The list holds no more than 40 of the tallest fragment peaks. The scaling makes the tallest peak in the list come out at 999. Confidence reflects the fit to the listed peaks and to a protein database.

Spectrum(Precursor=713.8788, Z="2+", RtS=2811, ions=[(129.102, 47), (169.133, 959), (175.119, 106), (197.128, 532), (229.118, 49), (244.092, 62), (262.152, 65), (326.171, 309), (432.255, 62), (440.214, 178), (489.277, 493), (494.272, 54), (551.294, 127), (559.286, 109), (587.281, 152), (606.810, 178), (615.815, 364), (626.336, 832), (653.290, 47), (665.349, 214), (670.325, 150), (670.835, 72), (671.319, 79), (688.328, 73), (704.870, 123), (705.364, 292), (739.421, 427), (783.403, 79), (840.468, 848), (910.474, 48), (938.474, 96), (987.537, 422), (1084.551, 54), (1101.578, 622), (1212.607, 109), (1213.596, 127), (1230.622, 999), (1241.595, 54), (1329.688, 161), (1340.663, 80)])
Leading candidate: PVENFTIHGGLSR, probability 90%
Mods: none; Error: +4.6 ppm; Backbone bonds with an ion: 11 of 12; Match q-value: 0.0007; Neutral mass: 1425.743 Da; Residues whose order the peaks leave open: G10-L11
Assigned peaks:
169.133	a2
175.119	y1
197.128	b2
229.118	int VE
244.092	int EN
262.152	y2
326.171	b3
432.255	y4
440.214	b4
489.277	y5
494.272	y9++
551.294	y10++
559.286	a5
587.281	b5
606.810	y11-H2O++
615.815	y11++
626.336	y6
665.349	y12++
670.325	b6-H2O
688.328	b6
704.870	precursor-H2O++
705.364	precursor-NH3++
739.421	y7
783.403	b7-H2O
840.468	y8
910.474	a8
938.474	b8
987.537	y9
1084.551	y10-NH3
1101.578	y10
1212.607	y11-H2O
1213.596	y11-NH3
1230.622	y11
1329.688	y12

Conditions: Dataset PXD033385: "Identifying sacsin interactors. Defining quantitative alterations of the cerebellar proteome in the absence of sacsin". Organisms in this study: Homo sapiens and Mus musculus. Experimental condition: strain: C57BL/6; material: cerebellum; genotype: Sacs knockout; extract: whole tissue lysate (8 M urea); method: Orbitrap Exploris 480. Enzyme: trypsin. These are HCD spectra.